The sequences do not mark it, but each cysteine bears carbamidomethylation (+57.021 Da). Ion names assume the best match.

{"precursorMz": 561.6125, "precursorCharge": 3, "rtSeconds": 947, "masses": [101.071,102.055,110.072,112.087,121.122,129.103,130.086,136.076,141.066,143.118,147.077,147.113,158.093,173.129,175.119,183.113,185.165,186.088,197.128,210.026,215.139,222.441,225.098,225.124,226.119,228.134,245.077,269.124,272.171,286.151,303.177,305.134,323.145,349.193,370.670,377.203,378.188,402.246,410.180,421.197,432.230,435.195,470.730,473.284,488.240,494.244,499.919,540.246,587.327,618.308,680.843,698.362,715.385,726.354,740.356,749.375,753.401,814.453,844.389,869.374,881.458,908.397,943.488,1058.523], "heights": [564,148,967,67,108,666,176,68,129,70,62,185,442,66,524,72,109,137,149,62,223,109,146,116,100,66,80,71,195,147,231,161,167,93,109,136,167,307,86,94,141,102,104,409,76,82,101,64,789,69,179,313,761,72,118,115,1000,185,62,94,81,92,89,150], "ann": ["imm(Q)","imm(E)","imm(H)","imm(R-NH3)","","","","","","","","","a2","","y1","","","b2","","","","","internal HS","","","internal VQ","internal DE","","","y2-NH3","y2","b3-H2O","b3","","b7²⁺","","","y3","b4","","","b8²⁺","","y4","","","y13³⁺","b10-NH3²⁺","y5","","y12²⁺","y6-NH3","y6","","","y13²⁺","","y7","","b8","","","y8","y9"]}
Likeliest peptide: NAHSSKDEVQNAVQR
Certainty: very high, 99%
PTMs: none
Matched intensity: 60%
Neutral mass: 1681.816 Da
Residues whose order the peaks leave open: N1-A2, S5-K6

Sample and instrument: The sample was taken from Homo sapiens. Recorded for this sample: material: liver tissue; method: LC-MS/MS, Q Exactive HF. Method used for fragmentation: HCD.